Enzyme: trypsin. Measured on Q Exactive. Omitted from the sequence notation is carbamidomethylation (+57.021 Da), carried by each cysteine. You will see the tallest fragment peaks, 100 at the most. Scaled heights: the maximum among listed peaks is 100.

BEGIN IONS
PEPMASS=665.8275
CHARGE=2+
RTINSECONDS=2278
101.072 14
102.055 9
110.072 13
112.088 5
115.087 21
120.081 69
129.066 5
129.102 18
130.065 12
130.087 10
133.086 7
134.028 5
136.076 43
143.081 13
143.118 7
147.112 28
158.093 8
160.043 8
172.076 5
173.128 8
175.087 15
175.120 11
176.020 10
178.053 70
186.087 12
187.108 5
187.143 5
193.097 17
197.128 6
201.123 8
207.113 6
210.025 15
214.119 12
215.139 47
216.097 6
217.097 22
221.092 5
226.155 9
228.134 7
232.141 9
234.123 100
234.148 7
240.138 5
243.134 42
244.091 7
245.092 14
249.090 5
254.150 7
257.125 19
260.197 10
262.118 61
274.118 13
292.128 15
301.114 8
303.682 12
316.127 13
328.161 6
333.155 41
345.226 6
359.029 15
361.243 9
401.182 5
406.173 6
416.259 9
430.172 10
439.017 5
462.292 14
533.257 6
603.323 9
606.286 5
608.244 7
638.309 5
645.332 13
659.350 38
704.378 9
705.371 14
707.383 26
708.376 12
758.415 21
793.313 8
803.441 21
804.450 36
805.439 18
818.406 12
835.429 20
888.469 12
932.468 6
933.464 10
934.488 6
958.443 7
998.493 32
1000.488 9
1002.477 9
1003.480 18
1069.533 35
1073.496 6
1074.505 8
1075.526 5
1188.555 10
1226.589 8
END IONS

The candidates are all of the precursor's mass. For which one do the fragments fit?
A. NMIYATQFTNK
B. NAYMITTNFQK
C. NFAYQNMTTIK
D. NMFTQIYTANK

NFAYQNMTTIK, choice C. The b and y ions that match come to 1 for A, 2 for B, 9 for C and 1 for D.

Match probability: 0.99
Fragment assignments:
| m/z | ion |
|---|---|
| 101.072 | Q immonium |
| 120.081 | F immonium |
| 129.102 | y_1-H2O+ |
| 130.087 | y_1-NH3+ |
| 136.076 | Y immonium |
| 147.112 | y_1+ |
| 234.123 | a_2+ |
| 245.092 | b_2-NH3+ |
| 260.197 | y_2+ |
| 262.118 | b_2+ |
| 316.127 | b_3-NH3+ |
| 333.155 | b_3+ |
| 361.243 | y_3+ |
| 406.173 | YQN internal |
| 462.292 | y_4+ |
| 818.406 | y_7-NH3+ |
| 835.429 | y_7+ |
| 998.493 | y_8+ |
| 1069.533 | y_9+ |